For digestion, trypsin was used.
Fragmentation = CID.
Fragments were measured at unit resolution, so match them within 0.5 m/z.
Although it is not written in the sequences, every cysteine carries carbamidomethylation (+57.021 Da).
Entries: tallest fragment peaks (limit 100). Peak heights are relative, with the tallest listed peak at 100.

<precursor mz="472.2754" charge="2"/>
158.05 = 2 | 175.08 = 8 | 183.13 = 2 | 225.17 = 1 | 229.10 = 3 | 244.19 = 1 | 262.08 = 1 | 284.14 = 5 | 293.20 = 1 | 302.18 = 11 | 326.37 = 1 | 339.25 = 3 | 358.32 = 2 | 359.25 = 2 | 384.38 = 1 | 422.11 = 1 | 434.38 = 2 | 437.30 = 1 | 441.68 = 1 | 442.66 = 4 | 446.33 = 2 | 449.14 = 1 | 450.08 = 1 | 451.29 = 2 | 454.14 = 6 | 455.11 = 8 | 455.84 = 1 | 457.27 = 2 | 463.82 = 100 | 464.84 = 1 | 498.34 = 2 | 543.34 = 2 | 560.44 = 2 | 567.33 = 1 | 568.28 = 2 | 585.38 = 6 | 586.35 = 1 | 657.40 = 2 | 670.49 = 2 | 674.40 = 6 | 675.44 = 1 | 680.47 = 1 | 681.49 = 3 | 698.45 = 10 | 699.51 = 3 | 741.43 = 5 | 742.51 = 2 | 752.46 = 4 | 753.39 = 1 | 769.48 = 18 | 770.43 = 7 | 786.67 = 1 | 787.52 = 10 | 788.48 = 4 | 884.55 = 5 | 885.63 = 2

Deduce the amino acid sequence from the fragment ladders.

The neutral mass is 942.536 Da for the 2+ precursor at m/z 472.2754.

y series | from C-terminus | start H2O + H+ (19.018):
y1 175.08: +156.06 = R
y(n) 446.33: +271.25 = a gap that could be D + R
y(n) 674.40: +228.07 = a gap that could be D + L/I, or E + V, or M + P, or N + N
y(n) 787.52: +113.12 = L/I
Gap between the last y ion and the whole peptide (MH+): 156.02 = R

b-ion series, N-terminus onward, starting at 1.007 (a proton):
b(n) 498.34: +497.33 = residues left unassigned
b(n) 585.38: +87.04 = S
b(n) 698.45: +113.07 = L/I
b(n) 769.48: +71.03 = A
From the final b ion to the full peptide (MH+, water subtracted): 156.05 = R

So far the sequence reads RL[gap 228.07]SLAR, with masses in place of the unread parts. L = Leu or Ile.

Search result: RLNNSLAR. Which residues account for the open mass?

Gap 228.07 -> NN (228.086)
Peptide mass: 942.536 Da (calculated).

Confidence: high
Peak annotations: y1-NH3 (158.05) | y1 (175.08) | y2-NH3 (229.10) | y4 (446.33) | b4 (498.34) | b5 (585.38) | b5 iso1 (586.35) | y6-NH3 (657.40) | a6 (670.49) | y6 (674.40) | y6 iso1 (675.44) | b6-NH3 (681.49) | b6 (698.45) | b6 iso1 (699.51) | a7 (741.43) | b7-NH3 (752.46) | b7-NH3 iso1 (753.39) | b7 (769.48) | y7 (787.52) | y7 iso1 (788.48)